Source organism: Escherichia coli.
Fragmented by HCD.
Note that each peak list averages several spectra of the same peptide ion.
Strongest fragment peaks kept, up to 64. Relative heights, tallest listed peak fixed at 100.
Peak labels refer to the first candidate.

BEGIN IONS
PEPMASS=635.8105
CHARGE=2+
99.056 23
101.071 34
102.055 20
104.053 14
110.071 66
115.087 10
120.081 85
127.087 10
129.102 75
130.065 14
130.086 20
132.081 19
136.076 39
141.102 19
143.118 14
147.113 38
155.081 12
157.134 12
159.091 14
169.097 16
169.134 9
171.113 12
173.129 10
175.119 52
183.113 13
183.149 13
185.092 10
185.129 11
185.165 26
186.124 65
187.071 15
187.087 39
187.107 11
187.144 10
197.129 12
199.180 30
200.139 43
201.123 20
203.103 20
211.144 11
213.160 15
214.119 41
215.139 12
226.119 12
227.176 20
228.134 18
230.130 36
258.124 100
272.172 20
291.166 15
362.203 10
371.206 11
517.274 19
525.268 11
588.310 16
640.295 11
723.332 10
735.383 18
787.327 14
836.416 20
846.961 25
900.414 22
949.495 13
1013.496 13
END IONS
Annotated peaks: 147.11 [y_1], 291.17 [y_3], 362.20 [y_4], 525.27 [y_5], 640.30 [y_6], 787.33 [y_7], 900.41 [y_8], 1013.50 [y_9], 258.12 [b_2], 371.21 [b_3], 129.10 [y_1-18], 130.09 [y_1-17], 186.12 [y_2-18], 187.11 [y_2-17], 723.33 [y_7-64], 836.42 [y_8-64], 949.50 [y_9-64], 230.13 [a_2], 104.05 [imm. M], 136.08 [imm. Y], 159.09 [imm. W]
Possible sequences: {"AWILM[Oxidation]DYASGK": 0.99}
Molecular formula: C58H87N13O17S | Intensity explained: 38% | From protein: D-alanyl-D-alanine carboxypeptidase DacC (dacC, P08506) | Protein's organism: Escherichia coli